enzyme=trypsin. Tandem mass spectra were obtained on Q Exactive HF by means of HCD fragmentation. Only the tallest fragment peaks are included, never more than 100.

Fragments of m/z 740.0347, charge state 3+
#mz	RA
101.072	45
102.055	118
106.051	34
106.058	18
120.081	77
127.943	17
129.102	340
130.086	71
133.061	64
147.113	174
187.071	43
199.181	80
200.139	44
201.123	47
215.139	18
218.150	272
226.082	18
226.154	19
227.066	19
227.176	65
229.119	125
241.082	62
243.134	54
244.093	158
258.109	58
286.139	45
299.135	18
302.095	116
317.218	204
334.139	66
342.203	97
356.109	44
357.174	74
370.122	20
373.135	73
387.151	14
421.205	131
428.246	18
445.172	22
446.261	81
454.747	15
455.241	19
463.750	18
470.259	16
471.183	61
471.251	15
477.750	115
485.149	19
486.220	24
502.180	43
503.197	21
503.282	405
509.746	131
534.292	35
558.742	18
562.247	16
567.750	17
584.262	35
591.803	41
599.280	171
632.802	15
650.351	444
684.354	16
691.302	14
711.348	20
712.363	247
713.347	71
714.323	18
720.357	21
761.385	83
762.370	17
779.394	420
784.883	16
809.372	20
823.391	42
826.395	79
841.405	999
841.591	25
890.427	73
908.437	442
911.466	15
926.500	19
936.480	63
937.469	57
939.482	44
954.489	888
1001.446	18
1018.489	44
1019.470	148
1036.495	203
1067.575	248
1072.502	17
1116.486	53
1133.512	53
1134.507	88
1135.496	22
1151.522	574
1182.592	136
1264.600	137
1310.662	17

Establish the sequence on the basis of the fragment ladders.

Precursor neutral mass is 2217.082 Da (m/z 740.0347, charge state 3+).

y ions, from the C-terminus, starting at water plus a proton (19.018):
y1 147.113: +128.095 = K
y2 218.150: +71.037 = A
y3 317.218: +99.068 = V
y4 446.261: +129.043 = E
y5 503.282: +57.021 = G
y6 650.351: +147.069 = F
y7 779.394: +129.043 = E
y8 908.437: +129.043 = E
y9 1036.495: +128.058 = Q
y10 1151.522: +115.027 = D
y11 1264.600: +113.078 = L/I
Delta mass, final y ion to intact peptide (MH+): 953.49 = a gap, not read here

Reading the b ions from the N-terminus, with a proton (1.007) as the start:
b2 226.154: +225.147 = possibly K + P
b 599.280: +373.126 = a gap, not read here
b 712.363: +113.083 = L/I
b 841.405: +129.042 = E
b 954.489: +113.084 = L/I
b 1067.575: +113.086 = L/I
b 1182.592: +115.017 = D
b 1310.662: +128.070 = Q

That gives (225.147 Da)(373.126 Da)LELLDQEEFGEVAK; these steps do not settle the rest. Mass does not tell L from I, so L stands for either.

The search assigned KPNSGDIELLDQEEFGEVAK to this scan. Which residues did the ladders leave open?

KP accounts for the 225.147 gap (calc. 225.148).
NSGD accounts for the 373.126 gap (calc. 373.123).
Peptide mass: 2217.080 Da (calculated).

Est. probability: 99%
Explained peaks: [(147.113, "y1"), (218.150, "y2"), (317.218, "y3"), (446.261, "y4"), (503.282, "y5"), (650.351, "y6"), (779.394, "y7"), (908.437, "y8"), (1036.495, "y9"), (1151.522, "y10"), (1264.600, "y11"), (632.802, "y11^2"), (226.154, "b2"), (599.280, "b6"), (712.363, "b7"), (841.405, "b8"), (421.205, "b8^2"), (954.489, "b9"), (477.750, "b9^2"), (1067.575, "b10"), (534.292, "b10^2"), (1182.592, "b11"), (591.803, "b11^2"), (1310.662, "b12"), (720.357, "b13^2"), (784.883, "b14^2"), (129.102, "y1-H2O"), (130.086, "y1-NH3"), (200.139, "y2-H2O"), (201.123, "y2-NH3"), (428.246, "y4-H2O"), (761.385, "y7-H2O"), (762.370, "y7-NH3"), (890.427, "y8-H2O"), (1018.489, "y9-H2O"), (1019.470, "y9-NH3"), (509.746, "y9-H2O^2"), (1133.512, "y10-H2O"), (567.750, "y10-NH3^2"), (823.391, "b8-H2O"), (936.480, "b9-H2O"), (937.469, "b9-NH3"), (711.348, "b13-H2O^2"), (926.500, "a9"), (187.071, "internal-GE"), (199.181, "internal-LL-CO"), (215.139, "internal-IE-CO"), (227.176, "internal-LL"), (229.119, "internal-DI"), (243.134, "internal-IE"), (244.093, "internal-DQ"), (258.109, "internal-QE"), (286.139, "internal-GDI"), (299.135, "internal-PNS"), (334.139, "internal-EFG"), (342.203, "internal-LLD"), (357.174, "internal-LDQ"), (373.135, "internal-DQE"), (387.151, "internal-QEE"), (470.259, "internal-LLDQ"), (471.183, "internal-PNSGD"), (486.220, "internal-LDQE"), (502.180, "internal-DQEE"), (101.072, "imm Q"), (102.055, "imm E"), (120.081, "imm F")]